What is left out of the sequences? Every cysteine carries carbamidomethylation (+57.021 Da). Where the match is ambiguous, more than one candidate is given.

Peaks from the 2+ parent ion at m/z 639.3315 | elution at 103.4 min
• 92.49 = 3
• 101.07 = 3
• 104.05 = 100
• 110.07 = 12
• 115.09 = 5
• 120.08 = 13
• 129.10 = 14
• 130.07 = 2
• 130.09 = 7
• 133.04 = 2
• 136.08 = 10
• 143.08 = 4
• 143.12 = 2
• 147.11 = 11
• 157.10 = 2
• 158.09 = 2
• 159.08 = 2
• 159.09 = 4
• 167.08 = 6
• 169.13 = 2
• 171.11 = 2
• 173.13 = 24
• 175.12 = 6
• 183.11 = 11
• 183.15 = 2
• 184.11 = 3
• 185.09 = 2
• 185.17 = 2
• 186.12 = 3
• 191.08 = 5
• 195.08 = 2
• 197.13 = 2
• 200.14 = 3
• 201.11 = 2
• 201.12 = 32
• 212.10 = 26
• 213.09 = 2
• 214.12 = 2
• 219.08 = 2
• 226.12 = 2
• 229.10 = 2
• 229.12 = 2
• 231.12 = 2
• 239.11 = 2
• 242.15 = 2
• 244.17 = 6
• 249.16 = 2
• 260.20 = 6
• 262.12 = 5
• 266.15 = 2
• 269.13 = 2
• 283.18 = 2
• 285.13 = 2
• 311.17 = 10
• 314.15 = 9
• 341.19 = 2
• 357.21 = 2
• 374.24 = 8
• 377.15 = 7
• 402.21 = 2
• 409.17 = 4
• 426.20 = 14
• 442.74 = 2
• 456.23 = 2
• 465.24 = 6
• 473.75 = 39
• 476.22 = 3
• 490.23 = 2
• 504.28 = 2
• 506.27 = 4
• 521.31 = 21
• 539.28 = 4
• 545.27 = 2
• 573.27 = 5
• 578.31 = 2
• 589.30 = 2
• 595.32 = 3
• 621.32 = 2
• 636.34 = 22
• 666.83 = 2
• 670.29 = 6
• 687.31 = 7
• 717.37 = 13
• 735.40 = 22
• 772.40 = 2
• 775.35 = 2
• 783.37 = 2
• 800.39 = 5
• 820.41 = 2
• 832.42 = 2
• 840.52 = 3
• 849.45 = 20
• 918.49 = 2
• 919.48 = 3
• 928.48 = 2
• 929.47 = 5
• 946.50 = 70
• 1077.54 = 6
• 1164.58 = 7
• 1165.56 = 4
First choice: ISMPNVDFNLK (confidence 0.50); alternatively LSMPNVDFNLK (confidence 0.50)
Identified fragments, taking the likeliest candidate:
147.11  y1
260.20  y2
374.24  y3
521.31  y4
636.34  y5
735.40  y6
849.45  y7
946.50  y8
473.75  y8++
1077.54  y9
539.28  y9++
1164.58  y10
201.12  b2
129.10  y1-H2O
130.09  y1-NH3
357.21  y3-NH3
504.28  y4-NH3
832.42  y7-NH3
928.48  y8-H2O
929.47  y8-NH3
465.24  y8-NH3++
183.11  b2-H2O
314.15  b3-H2O
173.13  a2
184.11  internal PN-CO
186.12  internal NV-CO
191.08  internal SM-CO
201.11  internal MP-CO
212.10  internal PN
214.12  internal NV
219.08  internal SM
229.10  internal MP
262.12  internal FN
311.17  internal PNV
377.15  internal DFN
426.20  internal PNVD
476.22  internal NVDF
490.23  internal DFNL
573.27  internal PNVDF
687.31  internal PNVDFN
104.05  Imm-M
120.08  Imm-F

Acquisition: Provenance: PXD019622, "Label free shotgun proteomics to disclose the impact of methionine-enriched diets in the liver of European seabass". Origin (species): Dicentrarchus labrax. Peptides were produced with trypsin as the protease. Note that the instrument was Q Exactive.